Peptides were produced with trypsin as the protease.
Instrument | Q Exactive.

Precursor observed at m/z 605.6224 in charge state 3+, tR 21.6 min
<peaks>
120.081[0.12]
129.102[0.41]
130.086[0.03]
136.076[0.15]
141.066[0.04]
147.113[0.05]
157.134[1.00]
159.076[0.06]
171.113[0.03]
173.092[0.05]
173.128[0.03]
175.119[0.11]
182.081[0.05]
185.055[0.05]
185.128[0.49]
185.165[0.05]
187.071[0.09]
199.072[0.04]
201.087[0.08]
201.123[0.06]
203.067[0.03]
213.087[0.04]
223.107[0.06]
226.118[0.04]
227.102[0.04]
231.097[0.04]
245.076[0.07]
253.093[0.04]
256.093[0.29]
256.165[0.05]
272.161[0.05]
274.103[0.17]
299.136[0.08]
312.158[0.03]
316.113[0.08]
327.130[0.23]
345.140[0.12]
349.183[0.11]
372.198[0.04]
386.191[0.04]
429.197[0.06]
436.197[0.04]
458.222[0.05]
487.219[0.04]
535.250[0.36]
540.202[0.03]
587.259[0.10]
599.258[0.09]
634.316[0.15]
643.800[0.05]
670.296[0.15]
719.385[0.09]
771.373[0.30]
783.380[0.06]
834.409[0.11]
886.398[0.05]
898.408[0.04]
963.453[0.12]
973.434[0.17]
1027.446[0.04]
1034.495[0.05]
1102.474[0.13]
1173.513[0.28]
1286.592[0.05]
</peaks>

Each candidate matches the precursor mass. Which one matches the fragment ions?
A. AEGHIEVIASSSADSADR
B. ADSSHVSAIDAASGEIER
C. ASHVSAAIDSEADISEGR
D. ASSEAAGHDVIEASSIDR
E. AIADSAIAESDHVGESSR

Answer: E, AIADSAIAESDHVGESSR. A count of matched b and y ions gives 2 for A, 5 for B, 3 for C, 2 for D and 17 for E.

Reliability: almost certain, 99%
What each peak is: 175.12 = y1, 349.18 = y3, 535.25 = y5, 634.32 = y6, 771.37 = y7, 386.19 = y7++, 886.40 = y8, 973.43 = y9, 487.22 = y9++, 1102.47 = y10, 1173.51 = y11, 587.26 = y11++, 1286.59 = y12, 643.80 = y12++, 185.13 = b2, 256.17 = b3, 458.22 = b5, 157.13 = a2, 141.07 = int SA-H2O, 159.08 = int SA, 173.09 = int AE-CO, 185.06 = int DS-H2O, 187.07 = int AD, 201.09 = int AE, 203.07 = int DS, 253.09 = int DH, 256.09 = int ADS-H2O, 272.16 = int SAI, 274.10 = int ADS, 345.14 = int ADSA